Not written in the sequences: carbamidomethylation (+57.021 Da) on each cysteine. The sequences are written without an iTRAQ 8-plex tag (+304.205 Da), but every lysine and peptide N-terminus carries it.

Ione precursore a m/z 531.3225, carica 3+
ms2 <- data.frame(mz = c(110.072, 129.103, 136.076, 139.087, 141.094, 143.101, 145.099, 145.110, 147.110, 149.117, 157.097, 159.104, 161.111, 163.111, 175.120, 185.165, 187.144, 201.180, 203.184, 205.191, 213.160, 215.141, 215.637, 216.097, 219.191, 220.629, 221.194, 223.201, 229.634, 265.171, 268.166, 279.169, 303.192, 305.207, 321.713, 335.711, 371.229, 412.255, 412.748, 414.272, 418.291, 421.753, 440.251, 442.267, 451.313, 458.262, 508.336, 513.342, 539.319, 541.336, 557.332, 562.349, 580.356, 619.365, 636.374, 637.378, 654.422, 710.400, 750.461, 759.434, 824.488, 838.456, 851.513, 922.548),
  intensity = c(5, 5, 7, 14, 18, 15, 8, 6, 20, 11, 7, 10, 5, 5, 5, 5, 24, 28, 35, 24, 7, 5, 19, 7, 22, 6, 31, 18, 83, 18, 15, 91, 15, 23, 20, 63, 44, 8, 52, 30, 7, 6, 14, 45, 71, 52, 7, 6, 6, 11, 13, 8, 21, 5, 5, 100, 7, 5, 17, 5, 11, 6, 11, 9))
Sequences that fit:
1. H[Oxidation]VLATLGEK (confidence 90%)
Modifications: oxidation on H1 | Chemical formula: C57[13C]14H122N18[15N]2O20 | Mass error: -6.1 ppm | Intensity explained: 53% | Observed mass: 1590.946 Da
Fragment annotation: 451.31 y1 +K | 580.36 y2 +E | 637.38 y3 +G | 750.46 y4 +L | 851.51 y5 +T | 922.55 y6 +A | 458.26 b1 +H[Oxidation] | 229.63 b1^2 | 557.33 b2 +V | 279.17 b2^2 | 335.71 b3^2 +L | 371.23 b4^2 +A | 421.75 b5^2 +T | 562.35 y2-H2O | 619.37 y3-H2O | 539.32 b2-H2O | 824.49 b5-H2O | 412.75 b5-H2O^2 | 185.17 VL-CO internal | 213.16 VL internal | 110.07 immonium H

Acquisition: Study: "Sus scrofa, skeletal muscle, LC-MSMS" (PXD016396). This one is from Sus scrofa domesticus. Sample conditions: run type: fraction series; strain: Duroc x Landrace x Large White crossbred; material: longissimus dorsi skeletal muscle; multiplexed diets: control (1.31% lysine), lysine deficiency (0.83% lysine), lysine rescue, pooled reference; fraction: 14. Digestion of the proteins employed trypsin. Acquisition details: instrument Orbitrap Fusion, fragmentation HCD.